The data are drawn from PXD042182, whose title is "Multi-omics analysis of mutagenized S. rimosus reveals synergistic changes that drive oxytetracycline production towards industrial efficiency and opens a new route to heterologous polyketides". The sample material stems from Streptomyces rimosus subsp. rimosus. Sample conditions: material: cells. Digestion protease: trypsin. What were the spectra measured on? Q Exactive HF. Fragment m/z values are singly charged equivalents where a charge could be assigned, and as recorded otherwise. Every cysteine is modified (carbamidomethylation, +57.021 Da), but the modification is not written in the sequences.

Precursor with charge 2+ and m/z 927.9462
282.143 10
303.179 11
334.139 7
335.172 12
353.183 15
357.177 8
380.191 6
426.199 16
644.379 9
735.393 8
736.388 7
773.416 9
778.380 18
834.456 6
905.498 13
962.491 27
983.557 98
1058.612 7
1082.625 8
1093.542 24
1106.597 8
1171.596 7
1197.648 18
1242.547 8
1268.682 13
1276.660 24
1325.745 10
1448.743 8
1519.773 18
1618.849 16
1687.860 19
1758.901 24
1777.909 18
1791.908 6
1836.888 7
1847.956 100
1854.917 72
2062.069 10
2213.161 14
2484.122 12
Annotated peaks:
| m/z | ion |
|---|---|
| 334.14 | b3 +GEF |
First choice: GEFLEVPM[Oxidation]ADELTM[Oxidation]LK
ID confidence: 0.60
Could also be: something unlisted (confidence 0.40)
Measured neutral mass: 1853.878 Da